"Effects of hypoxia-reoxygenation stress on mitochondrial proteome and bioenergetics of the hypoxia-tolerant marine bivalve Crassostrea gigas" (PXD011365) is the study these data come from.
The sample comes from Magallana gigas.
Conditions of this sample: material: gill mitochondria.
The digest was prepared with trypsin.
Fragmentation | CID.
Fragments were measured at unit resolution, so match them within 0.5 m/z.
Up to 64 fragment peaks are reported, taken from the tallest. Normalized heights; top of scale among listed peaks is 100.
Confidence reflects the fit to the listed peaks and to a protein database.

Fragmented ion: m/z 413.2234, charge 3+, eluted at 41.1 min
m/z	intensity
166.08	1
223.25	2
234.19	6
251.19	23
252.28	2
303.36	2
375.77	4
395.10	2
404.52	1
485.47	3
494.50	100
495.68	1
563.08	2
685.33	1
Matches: {"LHPSLEEEKR": 0.80}
Precursor neutral mass: 1236.648 Da
Peak assignments:
494.50  y8++
375.77  y9+++
251.19  b2
485.47  y8-H2O++
234.19  b2-NH3